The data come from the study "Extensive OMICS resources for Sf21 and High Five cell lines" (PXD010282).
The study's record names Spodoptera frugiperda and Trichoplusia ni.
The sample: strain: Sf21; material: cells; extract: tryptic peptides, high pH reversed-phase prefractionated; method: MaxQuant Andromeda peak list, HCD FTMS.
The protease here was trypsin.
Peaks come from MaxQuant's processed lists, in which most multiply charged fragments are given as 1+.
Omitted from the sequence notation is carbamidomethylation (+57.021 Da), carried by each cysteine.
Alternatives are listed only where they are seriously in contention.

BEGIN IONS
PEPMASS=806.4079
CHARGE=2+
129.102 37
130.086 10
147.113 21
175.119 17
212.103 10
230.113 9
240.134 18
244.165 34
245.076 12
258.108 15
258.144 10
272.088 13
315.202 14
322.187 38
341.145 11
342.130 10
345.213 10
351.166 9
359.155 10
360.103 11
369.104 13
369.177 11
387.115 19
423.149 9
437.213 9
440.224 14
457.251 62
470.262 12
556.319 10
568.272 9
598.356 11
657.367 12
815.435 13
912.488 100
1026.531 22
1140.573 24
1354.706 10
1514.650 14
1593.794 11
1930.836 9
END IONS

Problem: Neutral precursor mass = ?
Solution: It comes to 1610.801 Da, via (m/z − 1.00728) × 2.

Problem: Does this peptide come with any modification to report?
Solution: No, nothing to report.

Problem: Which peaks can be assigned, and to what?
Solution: 175.119 y1, 457.251 y4, 556.319 y5, 657.367 y6, 815.435 y8, 912.488 y9, 1026.531 y10, 1140.573 y11, 1354.706 y13, 258.108 b2, 359.155 b3, 440.224 y4-17, 341.145 b3-18, 342.130 b3-17, 568.272 b5-18, 230.113 a2, 212.103 NP internal

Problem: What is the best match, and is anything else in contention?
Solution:
* QETLNNPGTTVPNAR (near certain, 99%)

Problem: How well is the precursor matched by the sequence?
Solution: From the calculated m/z, 806.4079, an error of 0.0 ppm follows.

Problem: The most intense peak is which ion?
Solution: Peak at m/z 912.488, assigned y9: the last 9 residues (PGTTVPNAR), charge 1+.